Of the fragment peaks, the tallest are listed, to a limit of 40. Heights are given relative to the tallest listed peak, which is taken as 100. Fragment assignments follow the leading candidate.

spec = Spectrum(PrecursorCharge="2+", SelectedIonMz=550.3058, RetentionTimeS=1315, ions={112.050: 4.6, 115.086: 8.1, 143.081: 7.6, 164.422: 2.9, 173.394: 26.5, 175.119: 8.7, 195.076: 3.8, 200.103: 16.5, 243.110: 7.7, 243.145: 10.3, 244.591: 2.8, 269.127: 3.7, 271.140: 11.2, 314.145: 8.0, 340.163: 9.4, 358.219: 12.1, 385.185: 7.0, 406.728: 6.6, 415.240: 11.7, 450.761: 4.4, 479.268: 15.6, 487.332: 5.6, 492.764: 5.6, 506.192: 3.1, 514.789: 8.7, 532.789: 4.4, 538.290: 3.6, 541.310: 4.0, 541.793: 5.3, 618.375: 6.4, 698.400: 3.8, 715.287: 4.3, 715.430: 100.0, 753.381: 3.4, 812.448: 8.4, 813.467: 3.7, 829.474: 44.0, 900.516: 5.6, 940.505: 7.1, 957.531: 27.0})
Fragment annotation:
175.119 y1
487.332 y4
618.375 y5
715.430 y6
358.219 y6++
829.474 y7
415.240 y7++
900.516 y8
450.761 y8++
957.531 y9
479.268 y9++
514.789 y10++
143.081 b2
200.103 b3
271.140 b4
385.185 b5
698.400 y6-NH3
812.448 y7-NH3
406.728 y7-NH3++
940.505 y9-NH3
115.086 a2
243.145 a4
541.310 parent-H2O++
541.793 parent-NH3++
243.110 internal GAN
314.145 internal AGAN
340.163 internal GANP
Putative IDs:
#1 AAGANPMALKR	very high, 99%
Modifications: none
Precursor mass error: +0.2 ppm
Intensity explained: 84%
Protein match: Chaperonin GroEL (groEL2, A0A0D8FX83)
Protein positions: 107-117
Organism: Ferrimicrobium acidiphilum

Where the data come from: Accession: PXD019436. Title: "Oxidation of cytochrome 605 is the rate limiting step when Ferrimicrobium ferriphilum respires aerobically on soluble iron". Organism: Ferrimicrobium acidiphilum DSM 19497. Experimental condition: run type: fraction series; strain: DSM 19497; material: cells; fraction: basic reverse phase fraction 08. Digestion: trypsin. The mass spectrometer used was Orbitrap Fusion, with HCD as the fragmentation method.